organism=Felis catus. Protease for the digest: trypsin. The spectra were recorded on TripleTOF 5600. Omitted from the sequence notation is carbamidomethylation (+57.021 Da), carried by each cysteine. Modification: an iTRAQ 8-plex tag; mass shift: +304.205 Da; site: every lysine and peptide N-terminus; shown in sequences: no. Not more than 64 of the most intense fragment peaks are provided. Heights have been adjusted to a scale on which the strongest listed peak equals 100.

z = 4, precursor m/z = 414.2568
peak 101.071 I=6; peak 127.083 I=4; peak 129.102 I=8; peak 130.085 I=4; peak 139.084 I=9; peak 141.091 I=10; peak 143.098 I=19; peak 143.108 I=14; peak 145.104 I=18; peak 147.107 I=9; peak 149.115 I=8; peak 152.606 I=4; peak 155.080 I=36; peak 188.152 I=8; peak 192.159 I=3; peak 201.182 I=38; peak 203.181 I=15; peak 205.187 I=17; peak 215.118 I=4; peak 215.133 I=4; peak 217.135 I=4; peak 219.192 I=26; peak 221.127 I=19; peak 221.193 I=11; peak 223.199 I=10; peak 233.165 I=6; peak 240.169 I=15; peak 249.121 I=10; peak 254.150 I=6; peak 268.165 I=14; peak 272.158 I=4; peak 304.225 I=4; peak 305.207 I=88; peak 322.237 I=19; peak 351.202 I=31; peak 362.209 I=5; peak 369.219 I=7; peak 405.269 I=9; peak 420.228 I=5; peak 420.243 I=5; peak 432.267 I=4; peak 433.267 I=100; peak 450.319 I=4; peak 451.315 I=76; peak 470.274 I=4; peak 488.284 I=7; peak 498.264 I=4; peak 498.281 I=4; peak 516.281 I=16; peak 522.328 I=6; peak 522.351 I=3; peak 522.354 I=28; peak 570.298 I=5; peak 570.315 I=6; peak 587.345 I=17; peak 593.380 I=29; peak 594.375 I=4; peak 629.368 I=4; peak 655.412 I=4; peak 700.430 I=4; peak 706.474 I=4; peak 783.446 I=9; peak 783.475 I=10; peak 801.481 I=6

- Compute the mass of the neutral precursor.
  1652.998 Da; that is (m/z − 1.00728) times 4.

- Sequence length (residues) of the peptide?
  Length: 10 residues.

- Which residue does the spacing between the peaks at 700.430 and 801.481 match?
  The difference is 101.051, which corresponds to threonine (T), residue mass 101.048.

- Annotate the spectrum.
  101.07 → immonium Q
254.15 → int GIT-H2O
268.17 → int PGI
272.16 → int GIT
362.21 → int ITF
433.27 → b1+
451.32 → y1+
516.28 → int PGITF
522.35 → y2+
570.32 → b3-NH3+
587.35 → b3+
629.37 → int PGITFI
700.43 → b4+
706.47 → y4+
783.48 → b5-H2O+
801.48 → b5+

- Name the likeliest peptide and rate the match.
  QPGITFIAAK
Probability correct: 99%

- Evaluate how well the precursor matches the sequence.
  -5.7 ppm, based on a calculated m/z of 414.2592.

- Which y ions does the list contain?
  y1, y2 and y4.

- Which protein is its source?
  Cathepsin D (A0ABI7W2Q0), residues 181 to 190; number of other genes with the same peptide: 3.

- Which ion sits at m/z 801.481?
  Assignment for m/z 801.481: b5+, i.e. the first 5 residues (QPGIT), charge 1+.